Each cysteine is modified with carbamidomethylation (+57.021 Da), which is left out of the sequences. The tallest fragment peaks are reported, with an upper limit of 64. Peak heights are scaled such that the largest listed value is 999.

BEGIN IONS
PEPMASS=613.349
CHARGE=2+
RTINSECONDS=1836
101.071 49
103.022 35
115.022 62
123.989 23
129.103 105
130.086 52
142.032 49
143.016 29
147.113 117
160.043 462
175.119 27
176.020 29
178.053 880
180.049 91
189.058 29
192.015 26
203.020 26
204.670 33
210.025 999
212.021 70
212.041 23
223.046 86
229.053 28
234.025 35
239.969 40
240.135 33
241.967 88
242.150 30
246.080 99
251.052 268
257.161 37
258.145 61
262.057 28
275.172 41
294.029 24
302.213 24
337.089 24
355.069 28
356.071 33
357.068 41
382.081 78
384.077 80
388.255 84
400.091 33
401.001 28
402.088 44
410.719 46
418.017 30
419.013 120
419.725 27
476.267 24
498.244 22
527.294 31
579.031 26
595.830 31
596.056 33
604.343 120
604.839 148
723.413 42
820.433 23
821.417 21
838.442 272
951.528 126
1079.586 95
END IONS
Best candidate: QIREPVDLQK
Certainty: 99%
Formula: C53H92N16O17; Theoretical neutral mass: 1224.6826 Da; Share of listed intensity explained: 27%; Bond coverage: 6 of 9; Protein match: Zinc finger protein 148 (ZNF148, Q9UQR1); Taxon: Homo sapiens
Ion assignments:
838.442	b(7)
604.839	parent-NH3++
951.528	b(8)
604.343	parent-H2O++
147.113	y(1)
129.103	y(1)-H2O
1079.586	b(9)
388.255	y(3)
258.145	y(2)-NH3
130.086	y(1)-NH3
101.071	a(1)
410.719	b(7)-H2O++
723.413	b(6)
275.172	y(2)
257.161	y(2)-H2O
527.294	b(4)
242.150	b(2)
419.725	b(7)++
476.267	b(8)++
820.433	b(7)-H2O
821.417	b(7)-NH3

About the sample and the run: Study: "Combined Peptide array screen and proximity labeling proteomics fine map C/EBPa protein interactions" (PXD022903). organism=Homo sapiens. Sample conditions: strain: NB4; material: cells; extract: neutravidin pulldown of biotinylated proteins; method: BioID, label-free DDA, Q Exactive HF-X. Proteins were digested with trypsin. These are HCD spectra.